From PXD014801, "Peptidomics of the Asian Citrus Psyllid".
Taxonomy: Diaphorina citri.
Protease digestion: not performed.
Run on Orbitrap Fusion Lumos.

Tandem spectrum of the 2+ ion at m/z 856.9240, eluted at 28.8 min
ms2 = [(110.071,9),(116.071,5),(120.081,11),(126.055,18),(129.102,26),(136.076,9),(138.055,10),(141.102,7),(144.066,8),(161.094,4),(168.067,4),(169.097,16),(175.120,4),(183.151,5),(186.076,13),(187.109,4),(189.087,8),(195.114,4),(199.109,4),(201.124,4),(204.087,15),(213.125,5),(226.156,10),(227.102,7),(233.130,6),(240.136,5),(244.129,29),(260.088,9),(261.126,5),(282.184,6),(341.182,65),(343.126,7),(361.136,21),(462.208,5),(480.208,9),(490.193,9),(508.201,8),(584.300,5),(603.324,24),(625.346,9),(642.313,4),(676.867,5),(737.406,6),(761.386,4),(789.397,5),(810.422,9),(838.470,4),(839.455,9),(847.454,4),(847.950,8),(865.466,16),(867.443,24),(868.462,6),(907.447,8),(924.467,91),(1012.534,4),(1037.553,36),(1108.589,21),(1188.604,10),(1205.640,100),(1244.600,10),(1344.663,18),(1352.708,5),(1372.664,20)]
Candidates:
1. TSGDFPALGGGQRQPPQ, probability 0.99
Chemical formula: C73H113N23O25 | Bonds covered: 12 of 16 | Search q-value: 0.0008 | Protein match: Glutenin, high molecular weight subunit PW212 (LOC108253505, A0A1S4ELP8) | Taxon: Diaphorina citri | Neutral mass: 1711.833 Da | Stretches of unproven order: T1-S2, G3-D4, G11-Q12, P16-Q17
Marked peaks:
120.081 → F immonium
141.102 → int. PA-CO
161.094 → a2
169.097 → int. PA
189.087 → b2
195.114 → int. PP
227.102 → y2-NH3
244.129 → y2
260.088 → int. SGD
282.184 → int. PAL
341.182 → y3
343.126 → b4-H2O
361.136 → b4
480.208 → a5
490.193 → b5-H2O
508.201 → b5
603.324 → y12++
625.346 → y5
810.422 → y7
867.443 → y8
907.447 → y9-NH3
924.467 → y9
1037.553 → y10
1108.589 → y11
1188.604 → y12-NH3
1205.640 → y12
1244.600 → b13
1344.663 → a14
1352.708 → y13
1372.664 → b14